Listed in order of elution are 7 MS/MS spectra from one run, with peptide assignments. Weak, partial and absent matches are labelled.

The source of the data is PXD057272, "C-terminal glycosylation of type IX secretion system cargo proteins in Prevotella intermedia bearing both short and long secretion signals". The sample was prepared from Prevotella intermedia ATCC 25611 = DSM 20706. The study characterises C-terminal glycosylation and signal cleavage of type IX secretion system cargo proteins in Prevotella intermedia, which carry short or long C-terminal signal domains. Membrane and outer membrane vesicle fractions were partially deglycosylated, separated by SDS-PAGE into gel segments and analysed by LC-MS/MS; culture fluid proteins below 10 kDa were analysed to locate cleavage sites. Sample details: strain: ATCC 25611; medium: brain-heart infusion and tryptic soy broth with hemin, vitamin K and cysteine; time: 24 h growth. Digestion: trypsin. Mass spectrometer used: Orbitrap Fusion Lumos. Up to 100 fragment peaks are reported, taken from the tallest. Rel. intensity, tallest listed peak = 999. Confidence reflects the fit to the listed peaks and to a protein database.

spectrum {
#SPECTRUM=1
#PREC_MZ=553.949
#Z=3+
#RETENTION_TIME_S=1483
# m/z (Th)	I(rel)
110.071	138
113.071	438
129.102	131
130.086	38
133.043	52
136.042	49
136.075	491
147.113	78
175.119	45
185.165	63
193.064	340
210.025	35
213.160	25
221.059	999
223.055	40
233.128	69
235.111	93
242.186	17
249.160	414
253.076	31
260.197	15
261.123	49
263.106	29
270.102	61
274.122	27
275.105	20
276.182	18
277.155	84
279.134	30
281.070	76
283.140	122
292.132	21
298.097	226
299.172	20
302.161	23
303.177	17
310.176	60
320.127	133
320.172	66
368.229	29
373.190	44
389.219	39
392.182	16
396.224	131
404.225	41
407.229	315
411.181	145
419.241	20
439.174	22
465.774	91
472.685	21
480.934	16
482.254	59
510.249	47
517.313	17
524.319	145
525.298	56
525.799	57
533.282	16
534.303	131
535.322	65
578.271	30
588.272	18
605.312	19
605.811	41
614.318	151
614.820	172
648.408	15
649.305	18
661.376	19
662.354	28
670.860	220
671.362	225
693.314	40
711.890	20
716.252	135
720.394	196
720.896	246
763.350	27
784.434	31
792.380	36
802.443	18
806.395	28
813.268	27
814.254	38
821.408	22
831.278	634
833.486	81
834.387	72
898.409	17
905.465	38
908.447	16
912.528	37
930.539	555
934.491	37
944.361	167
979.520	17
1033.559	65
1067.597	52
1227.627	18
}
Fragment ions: 110.07 -> imm. H, 129.10 -> y1-H2O, 130.09 -> y1-NH3, 133.04 -> imm. C(cam), 136.08 -> imm. Y, 147.11 -> y1, 185.17 -> internal VL-CO, 193.06 -> a2, 213.16 -> internal VL, 221.06 -> b2, 233.13 -> internal PY-CO, 235.11 -> internal M(+31.99)V-CO, 242.19 -> internal IK, 261.12 -> internal PY, 263.11 -> internal M(+31.99)V, 270.10 -> internal C(+57.02)H-CO, 274.12 -> internal LC(+57.02), 283.14 -> internal PGQ, 292.13 -> a3, 298.10 -> internal C(+57.02)H, 299.17 -> internal GQI, 310.18 -> y2, 320.13 -> b3, 373.19 -> internal VLC(+57.02), 389.22 -> y3-H2O, 396.22 -> internal PGQI, 407.23 -> y3, 411.18 -> internal LC(+57.02)H, 465.77 -> y8(2+), 510.25 -> internal VLC(+57.02)H, 517.31 -> y4-H2O, 524.32 -> internal PGQIK, 534.30 -> y9(2+), 535.32 -> y4, 605.81 -> y10-NH3(2+), 614.32 -> y10(2+), 614.82 -> y10(2+) isotope, 648.41 -> y5, 670.86 -> y11(2+), 671.36 -> y11(2+) isotope, 720.39 -> y12(2+), 720.90 -> y12(2+) isotope, 833.49 -> y7, 930.54 -> y8, 1067.60 -> y9, 1227.63 -> y10
Putative peptide: GM(+31.99)VLC(+57.02)HPGQIKPYK
How sure: 0.85
Intensity explained: 65%
Bonds covered: 11 of 13
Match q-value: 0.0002
Source protein: Elongation factor Tu (tuf, A0A2G9IHV0)

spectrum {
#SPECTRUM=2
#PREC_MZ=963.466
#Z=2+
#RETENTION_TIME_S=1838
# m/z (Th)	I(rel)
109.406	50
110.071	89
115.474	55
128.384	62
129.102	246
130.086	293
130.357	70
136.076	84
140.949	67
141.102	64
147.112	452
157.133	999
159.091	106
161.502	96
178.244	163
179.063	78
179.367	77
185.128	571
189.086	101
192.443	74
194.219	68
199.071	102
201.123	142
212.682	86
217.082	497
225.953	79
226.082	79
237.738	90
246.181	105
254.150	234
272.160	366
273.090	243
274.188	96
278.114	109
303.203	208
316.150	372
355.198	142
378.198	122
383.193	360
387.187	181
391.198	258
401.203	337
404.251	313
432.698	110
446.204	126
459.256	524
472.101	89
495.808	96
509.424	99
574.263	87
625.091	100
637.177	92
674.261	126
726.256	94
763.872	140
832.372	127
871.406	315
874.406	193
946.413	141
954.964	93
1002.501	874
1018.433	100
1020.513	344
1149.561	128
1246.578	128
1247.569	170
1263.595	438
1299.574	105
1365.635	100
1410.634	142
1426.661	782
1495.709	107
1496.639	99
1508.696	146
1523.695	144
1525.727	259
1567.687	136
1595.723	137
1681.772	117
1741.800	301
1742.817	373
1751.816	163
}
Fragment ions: 129.10 -> y1-H2O, 130.09 -> y1-NH3, 136.08 -> imm. Y, 147.11 -> y1, 157.13 -> a2, 159.09 -> imm. W, 185.13 -> b2, 189.09 -> internal SE-CO, 199.07 -> internal SE-H2O, 201.12 -> internal IS, 217.08 -> internal SE, 246.18 -> y2, 254.15 -> b3-H2O, 272.16 -> b3, 278.11 -> internal YN, 303.20 -> y3, 316.15 -> internal SEV, 383.19 -> b4-H2O, 387.19 -> internal ETGV, 401.20 -> b4, 404.25 -> y4, 832.37 -> b14-NH3(2+), 871.41 -> y14(2+), 1002.50 -> y8-H2O, 1020.51 -> y8, 1149.56 -> y9, 1246.58 -> b10-H2O, 1247.57 -> b10-NH3, 1263.60 -> y10, 1426.66 -> y11, 1508.70 -> y12-NH3, 1525.73 -> y12, 1741.80 -> y14, 1742.82 -> y14 isotope
Putative peptide: AISEVYNEW(+15.99)REETGVK
How sure: 0.65

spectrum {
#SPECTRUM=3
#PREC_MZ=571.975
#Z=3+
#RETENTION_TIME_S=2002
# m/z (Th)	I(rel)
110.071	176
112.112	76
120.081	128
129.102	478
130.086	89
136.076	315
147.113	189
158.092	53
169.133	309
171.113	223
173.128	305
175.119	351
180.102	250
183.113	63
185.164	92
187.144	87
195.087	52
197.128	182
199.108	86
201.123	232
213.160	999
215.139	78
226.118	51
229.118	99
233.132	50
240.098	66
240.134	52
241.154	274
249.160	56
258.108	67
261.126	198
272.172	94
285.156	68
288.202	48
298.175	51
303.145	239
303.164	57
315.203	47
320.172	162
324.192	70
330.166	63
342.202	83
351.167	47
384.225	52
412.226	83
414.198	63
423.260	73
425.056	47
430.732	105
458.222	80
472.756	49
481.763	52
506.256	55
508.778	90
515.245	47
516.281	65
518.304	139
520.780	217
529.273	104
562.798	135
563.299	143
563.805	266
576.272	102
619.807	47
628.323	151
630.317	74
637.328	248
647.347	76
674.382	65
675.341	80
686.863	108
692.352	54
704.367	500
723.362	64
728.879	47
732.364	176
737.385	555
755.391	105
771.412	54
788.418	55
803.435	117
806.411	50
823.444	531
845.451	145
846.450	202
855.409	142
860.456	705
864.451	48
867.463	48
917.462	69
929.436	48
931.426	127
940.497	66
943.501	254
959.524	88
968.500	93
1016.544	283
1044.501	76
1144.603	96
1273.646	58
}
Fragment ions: 129.10 -> y1-H2O, 130.09 -> y1-NH3, 147.11 -> y1, 213.16 -> a2, 241.15 -> b2, 285.16 -> internal QGV, 324.19 -> b3-H2O, 330.17 -> internal TVE, 342.20 -> b3, 414.20 -> internal VEQG, 423.26 -> b4-H2O, 430.73 -> y8(2+), 458.22 -> internal TVEQ, 508.78 -> y10(2+), 518.30 -> y4, 563.81 -> y11-H2O(2+), 628.32 -> y12-H2O(2+), 630.32 -> y5-NH3, 637.33 -> y12(2+), 647.35 -> y5, 686.86 -> y13(2+), 704.37 -> y6, 737.39 -> y14(2+), 755.39 -> b7, 803.44 -> y7, 860.46 -> y8, 959.52 -> y9, 1016.54 -> y10, 1144.60 -> y11, 1273.65 -> y12
Putative peptide: (+26.02)-TITVEQGVGVGETNRK
How sure: 0.70

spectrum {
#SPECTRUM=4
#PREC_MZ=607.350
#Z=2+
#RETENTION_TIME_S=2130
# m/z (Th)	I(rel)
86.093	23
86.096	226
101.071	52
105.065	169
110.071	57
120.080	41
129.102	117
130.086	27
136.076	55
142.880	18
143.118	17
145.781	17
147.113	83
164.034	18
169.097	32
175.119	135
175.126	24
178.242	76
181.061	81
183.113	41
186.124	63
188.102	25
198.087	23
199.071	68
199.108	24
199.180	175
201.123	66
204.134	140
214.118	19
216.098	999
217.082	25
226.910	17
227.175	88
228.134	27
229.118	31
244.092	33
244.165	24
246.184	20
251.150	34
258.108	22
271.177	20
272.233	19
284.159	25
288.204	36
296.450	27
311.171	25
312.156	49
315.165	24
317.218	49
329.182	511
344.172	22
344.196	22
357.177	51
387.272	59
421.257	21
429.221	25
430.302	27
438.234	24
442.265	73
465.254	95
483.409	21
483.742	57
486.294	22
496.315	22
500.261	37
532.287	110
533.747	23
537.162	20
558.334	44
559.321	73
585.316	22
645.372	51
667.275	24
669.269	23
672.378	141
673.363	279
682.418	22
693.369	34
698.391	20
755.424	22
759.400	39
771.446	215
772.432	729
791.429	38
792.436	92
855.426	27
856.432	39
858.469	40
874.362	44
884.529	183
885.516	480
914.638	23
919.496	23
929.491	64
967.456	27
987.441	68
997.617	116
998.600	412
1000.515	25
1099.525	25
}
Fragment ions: 86.10 -> imm. L/I, 101.07 -> imm. Q, 175.12 -> y1, 186.12 -> internal NV-CO, 188.10 -> a2, 198.09 -> b2-H2O, 199.07 -> b2-NH3, 199.18 -> internal LI-CO, 214.12 -> internal NV, 216.10 -> b2, 227.18 -> internal LI, 271.18 -> y2-NH3, 288.20 -> y2, 311.17 -> b3-H2O, 312.16 -> b3-NH3, 329.18 -> b3, 387.27 -> y3, 442.27 -> b4, 558.33 -> y5, 673.36 -> y6, 772.43 -> y7, 885.52 -> y8, 998.60 -> y9
Putative peptide: SQLIVN(+0.98)GNVIR
How sure: 0.80
Competing matches: SQLIVNGN(+0.98)VIR (prob. 0.15)
These differ only in where the modification sits.

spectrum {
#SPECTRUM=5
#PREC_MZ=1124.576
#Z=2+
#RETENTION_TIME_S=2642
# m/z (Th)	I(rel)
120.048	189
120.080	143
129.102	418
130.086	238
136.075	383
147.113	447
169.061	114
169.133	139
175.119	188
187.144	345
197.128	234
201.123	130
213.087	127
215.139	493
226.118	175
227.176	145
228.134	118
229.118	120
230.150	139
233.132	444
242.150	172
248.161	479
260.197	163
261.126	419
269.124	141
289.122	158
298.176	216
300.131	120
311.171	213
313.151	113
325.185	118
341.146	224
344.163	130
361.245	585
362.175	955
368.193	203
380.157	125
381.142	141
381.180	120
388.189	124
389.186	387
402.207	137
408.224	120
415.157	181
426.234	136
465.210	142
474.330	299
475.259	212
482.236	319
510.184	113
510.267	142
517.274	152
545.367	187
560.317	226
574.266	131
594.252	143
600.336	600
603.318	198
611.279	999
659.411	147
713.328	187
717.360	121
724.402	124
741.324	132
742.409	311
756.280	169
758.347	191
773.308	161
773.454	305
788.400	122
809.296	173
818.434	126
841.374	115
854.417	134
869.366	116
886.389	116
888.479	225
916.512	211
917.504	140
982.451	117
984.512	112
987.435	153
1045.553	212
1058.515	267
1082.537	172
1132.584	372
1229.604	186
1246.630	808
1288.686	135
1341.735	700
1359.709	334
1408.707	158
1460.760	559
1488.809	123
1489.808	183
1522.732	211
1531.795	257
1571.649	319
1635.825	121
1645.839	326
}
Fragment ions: -
Putative peptide: no reliable match

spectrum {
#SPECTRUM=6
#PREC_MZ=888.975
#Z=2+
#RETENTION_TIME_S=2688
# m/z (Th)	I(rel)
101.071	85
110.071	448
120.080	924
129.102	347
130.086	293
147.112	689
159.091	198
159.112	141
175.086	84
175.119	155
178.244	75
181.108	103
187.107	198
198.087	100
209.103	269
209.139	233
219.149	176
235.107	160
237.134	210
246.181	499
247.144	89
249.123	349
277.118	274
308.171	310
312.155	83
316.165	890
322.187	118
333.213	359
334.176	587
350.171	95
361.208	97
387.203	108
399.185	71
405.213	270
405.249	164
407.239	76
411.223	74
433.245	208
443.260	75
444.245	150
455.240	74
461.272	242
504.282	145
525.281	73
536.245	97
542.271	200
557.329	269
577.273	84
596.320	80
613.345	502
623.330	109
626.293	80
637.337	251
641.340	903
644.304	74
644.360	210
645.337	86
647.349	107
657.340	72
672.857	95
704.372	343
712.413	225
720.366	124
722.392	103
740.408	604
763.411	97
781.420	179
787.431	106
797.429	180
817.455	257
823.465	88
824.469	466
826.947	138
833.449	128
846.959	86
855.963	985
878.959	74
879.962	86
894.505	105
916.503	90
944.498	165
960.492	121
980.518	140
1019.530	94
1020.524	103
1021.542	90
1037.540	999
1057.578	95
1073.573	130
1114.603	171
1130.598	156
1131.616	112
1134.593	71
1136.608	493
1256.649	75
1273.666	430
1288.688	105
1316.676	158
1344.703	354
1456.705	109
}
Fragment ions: 101.07 -> imm. Q, 110.07 -> imm. H, 120.08 -> imm. F, 129.10 -> y1-H2O, 130.09 -> y1-NH3, 147.11 -> y1, 159.09 -> imm. W, 159.11 -> a2, 181.11 -> internal AH-CO, 187.11 -> b2, 209.10 -> internal AH, 209.14 -> internal HV-CO, 219.15 -> internal FV-CO, 235.11 -> internal SF, 237.13 -> internal HV, 246.18 -> y2, 247.14 -> internal FV, 308.17 -> internal VAH, 316.17 -> b3-H2O, 333.21 -> y3, 334.18 -> b3, 405.21 -> internal SFVA, 405.25 -> a4, 407.24 -> internal VAHV, 433.25 -> b4, 443.26 -> y4-H2O, 444.25 -> y4-NH3, 455.24 -> internal FVAH, 461.27 -> y4, 504.28 -> b5, 613.35 -> a6, 623.33 -> b6-H2O, 637.34 -> y11(2+), 641.34 -> b6, 645.34 -> y5-H2O, 672.86 -> y12(2+), 712.41 -> a7, 720.37 -> y6, 722.39 -> y13(2+), 740.41 -> b7, 797.43 -> b8, 833.45 -> y7, 879.96 -> prec-H2O(2+), 916.50 -> a9, 944.50 -> b9, 980.52 -> y8, 1019.53 -> y9-H2O, 1037.54 -> y9, 1057.58 -> b10, 1114.60 -> b11, 1136.61 -> y10, 1256.65 -> y11-NH3, 1273.67 -> y11, 1288.69 -> a12, 1316.68 -> b12, 1344.70 -> y12
Putative peptide: VSFVAHVGFLGW(+15.99)QSVK
How sure: 0.45

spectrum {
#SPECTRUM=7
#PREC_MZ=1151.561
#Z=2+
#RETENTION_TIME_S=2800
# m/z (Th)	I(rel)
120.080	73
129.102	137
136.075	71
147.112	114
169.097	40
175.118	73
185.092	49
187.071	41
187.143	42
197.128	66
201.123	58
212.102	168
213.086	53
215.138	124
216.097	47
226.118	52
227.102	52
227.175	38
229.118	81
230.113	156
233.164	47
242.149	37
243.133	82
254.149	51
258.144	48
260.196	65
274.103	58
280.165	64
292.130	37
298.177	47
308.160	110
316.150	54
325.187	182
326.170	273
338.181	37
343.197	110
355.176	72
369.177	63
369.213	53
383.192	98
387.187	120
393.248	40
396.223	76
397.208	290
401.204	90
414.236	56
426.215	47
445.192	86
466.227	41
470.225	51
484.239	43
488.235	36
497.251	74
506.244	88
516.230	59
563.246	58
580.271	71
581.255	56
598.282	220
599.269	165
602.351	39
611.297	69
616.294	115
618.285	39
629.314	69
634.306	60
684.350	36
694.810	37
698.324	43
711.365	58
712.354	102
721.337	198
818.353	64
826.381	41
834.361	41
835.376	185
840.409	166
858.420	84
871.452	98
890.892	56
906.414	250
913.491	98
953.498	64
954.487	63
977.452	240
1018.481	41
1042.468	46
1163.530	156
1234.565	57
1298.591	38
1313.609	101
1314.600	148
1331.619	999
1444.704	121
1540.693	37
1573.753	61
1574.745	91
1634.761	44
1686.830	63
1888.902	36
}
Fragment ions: 129.10 -> y1-H2O, 147.11 -> y1, 169.10 -> internal PA, 187.14 -> internal TL-CO, 197.13 -> internal TL-H2O, 201.12 -> internal DI-CO, 212.10 -> b2-H2O, 213.09 -> b2-NH3, 215.14 -> internal TL, 216.10 -> internal SQ, 229.12 -> internal DI, 230.11 -> b2, 243.13 -> internal IE, 258.14 -> y2-H2O, 274.10 -> internal ASD, 316.15 -> internal SDI, 325.19 -> b3-H2O, 326.17 -> b3-NH3, 343.20 -> b3, 355.18 -> internal PAW, 387.19 -> internal LASD, 396.22 -> b4-H2O, 397.21 -> b4-NH3, 401.20 -> y3-H2O, 414.24 -> b4, 426.22 -> internal PAWA, 445.19 -> internal SDIE, 484.24 -> b5-NH3, 488.24 -> y4-H2O, 497.25 -> internal PAWAA, 506.24 -> y4, 598.28 -> b6-H2O, 599.27 -> b6-NH3, 611.30 -> internal PAWAAN, 616.29 -> b6, 634.31 -> y5, 711.37 -> b7-H2O, 712.35 -> b7-NH3, 721.34 -> y6, 818.35 -> y7-NH3, 835.38 -> y7, 840.41 -> b8-H2O, 858.42 -> b8, 906.41 -> y8, 953.50 -> b9-H2O, 977.45 -> y9, 1163.53 -> y10, 1234.57 -> y11, 1313.61 -> y12-H2O, 1314.60 -> y12-NH3, 1331.62 -> y12, 1444.70 -> y13, 1573.75 -> y14, 1574.75 -> y14 isotope, 1686.83 -> y15, 1888.90 -> y17
Putative peptide: QTLASDIEIPAWAANSQSE(+14.02)EK
How sure: 0.80
Competing matches: QTLASDIEIPAWAANSQSEE(+14.02)K (prob. 0.05)
These differ only in where the modification sits.